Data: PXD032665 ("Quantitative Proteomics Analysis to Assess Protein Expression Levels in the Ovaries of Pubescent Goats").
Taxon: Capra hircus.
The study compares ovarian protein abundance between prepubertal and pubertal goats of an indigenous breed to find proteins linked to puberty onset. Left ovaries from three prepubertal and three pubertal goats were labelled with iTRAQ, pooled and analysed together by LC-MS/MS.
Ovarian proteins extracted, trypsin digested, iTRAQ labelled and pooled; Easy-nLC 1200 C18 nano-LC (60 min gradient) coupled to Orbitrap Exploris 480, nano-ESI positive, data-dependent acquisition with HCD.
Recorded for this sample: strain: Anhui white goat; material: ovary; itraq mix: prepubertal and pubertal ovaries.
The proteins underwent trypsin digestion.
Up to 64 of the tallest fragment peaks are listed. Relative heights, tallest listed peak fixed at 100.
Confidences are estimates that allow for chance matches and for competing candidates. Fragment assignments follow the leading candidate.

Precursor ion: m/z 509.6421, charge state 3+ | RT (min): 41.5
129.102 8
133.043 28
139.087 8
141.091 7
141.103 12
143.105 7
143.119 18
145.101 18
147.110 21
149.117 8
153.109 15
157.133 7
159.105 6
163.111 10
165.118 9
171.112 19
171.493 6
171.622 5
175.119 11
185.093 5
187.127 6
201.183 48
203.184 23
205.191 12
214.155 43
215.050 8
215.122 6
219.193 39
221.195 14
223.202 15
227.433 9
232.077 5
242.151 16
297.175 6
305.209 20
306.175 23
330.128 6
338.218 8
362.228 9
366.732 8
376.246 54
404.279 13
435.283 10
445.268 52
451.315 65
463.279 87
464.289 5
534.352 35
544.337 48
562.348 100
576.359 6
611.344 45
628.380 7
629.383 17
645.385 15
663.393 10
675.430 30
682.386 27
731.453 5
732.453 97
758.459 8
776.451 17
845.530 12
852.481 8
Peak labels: y1 (451.315); y2 (611.344); y2++ (306.175); y3 (682.386); y5 (852.481); b1 (376.246); b2 (463.279); b3 (562.348); b4 (675.430); b5 (732.453); b6 (845.530); b2-H2O (445.268); b3-H2O (544.337); a2 (435.283); a3 (534.352); internal-LG-CO (143.119); internal-LG (171.112); imm C(cam) (133.043); intact tag (305.209)
Rank 1: (itraq8)-ASVLGLAC(cam)K(itraq8)
Assignment confidence: 99%
Modifications: an iTRAQ 8-plex tag on the N-terminus, carbamidomethylation on C8 and an iTRAQ 8-plex tag on K9
Monoisotopic mass: 1525.9112 Da
Error: -4.4 ppm
Intensity explained: 59%
Bond coverage: 8 of 8
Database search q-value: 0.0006
Species: Capra hircus
Observed mass: 1525.904 Da